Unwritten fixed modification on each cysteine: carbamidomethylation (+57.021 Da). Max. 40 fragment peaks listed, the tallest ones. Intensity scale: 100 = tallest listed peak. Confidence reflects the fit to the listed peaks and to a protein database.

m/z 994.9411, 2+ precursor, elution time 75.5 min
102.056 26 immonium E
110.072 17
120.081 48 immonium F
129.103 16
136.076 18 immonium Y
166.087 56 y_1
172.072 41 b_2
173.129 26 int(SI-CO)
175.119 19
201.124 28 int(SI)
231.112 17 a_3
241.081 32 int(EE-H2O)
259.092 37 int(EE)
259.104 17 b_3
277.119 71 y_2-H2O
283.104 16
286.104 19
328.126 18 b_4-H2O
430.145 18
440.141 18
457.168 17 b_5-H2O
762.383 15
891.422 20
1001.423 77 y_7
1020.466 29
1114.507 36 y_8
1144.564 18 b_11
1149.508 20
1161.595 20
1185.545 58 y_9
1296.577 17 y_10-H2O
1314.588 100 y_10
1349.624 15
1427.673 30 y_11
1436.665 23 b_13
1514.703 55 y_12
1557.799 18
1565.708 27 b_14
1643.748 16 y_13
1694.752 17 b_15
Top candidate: GNSSESIEAIREYEEEF
Reliability: 99%
Competing matches: n/a
PTMs: none | Monoisotopic mass: 1987.8647 Da | Intensity explained: 78% | Bond coverage: 14 of 16 | Source protein: Dynamin-like GTPase OPA1, mitochondrial (OPA1, O60313) | Species: Homo sapiens | Measured neutral mass: 1987.868 Da

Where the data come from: The sample was prepared from Homo sapiens. The sample: material: kidney tissue; method: LC-MS/MS, Q Exactive HF. Ions fragmented via HCD.